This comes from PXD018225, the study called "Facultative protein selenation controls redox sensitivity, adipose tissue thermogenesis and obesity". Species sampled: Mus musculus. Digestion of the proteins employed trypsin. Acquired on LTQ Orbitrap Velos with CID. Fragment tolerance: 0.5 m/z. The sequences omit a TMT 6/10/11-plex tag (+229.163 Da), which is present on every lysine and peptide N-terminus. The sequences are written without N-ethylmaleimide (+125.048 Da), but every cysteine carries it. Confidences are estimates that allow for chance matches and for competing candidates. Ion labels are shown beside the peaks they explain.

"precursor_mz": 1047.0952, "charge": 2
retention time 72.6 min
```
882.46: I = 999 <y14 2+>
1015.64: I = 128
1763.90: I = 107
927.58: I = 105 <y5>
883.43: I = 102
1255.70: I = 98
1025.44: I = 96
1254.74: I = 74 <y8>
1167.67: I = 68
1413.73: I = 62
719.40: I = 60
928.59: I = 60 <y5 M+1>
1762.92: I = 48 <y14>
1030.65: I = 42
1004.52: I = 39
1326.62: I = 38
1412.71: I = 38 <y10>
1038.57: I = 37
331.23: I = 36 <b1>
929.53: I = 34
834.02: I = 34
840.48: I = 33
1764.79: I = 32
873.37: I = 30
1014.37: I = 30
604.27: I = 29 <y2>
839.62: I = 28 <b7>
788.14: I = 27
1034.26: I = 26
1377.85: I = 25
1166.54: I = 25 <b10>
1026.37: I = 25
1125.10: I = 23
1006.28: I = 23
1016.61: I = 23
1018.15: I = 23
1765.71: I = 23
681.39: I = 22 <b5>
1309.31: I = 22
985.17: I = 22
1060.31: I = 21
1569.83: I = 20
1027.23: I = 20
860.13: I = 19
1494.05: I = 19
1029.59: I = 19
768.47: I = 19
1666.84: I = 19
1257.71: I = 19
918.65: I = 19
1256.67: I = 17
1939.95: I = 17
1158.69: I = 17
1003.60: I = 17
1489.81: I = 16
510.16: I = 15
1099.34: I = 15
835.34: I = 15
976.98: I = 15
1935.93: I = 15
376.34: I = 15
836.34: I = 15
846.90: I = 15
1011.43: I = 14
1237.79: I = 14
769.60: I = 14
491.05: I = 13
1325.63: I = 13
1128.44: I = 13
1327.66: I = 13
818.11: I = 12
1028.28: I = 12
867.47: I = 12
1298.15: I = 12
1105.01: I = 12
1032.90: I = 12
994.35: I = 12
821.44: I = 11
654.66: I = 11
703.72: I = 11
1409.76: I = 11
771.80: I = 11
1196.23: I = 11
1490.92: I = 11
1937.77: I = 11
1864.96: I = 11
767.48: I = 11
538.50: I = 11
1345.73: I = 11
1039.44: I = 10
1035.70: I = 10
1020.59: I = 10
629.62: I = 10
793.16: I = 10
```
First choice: TPPGVSAPTEPLLCK
Confidence: 99%
Modified residues: only the fixed ones; Elemental formula: C89[13C]8H159N19[15N]2O27S; Calculated monoisotopic mass: 2092.1644 Da; Precursor mass error: +5.5 ppm; Precursor neutral mass: 2092.176 Da; Residues the ladder does not order: P2-V5, S6-A7, P8-E10, P11-L13, C14-K15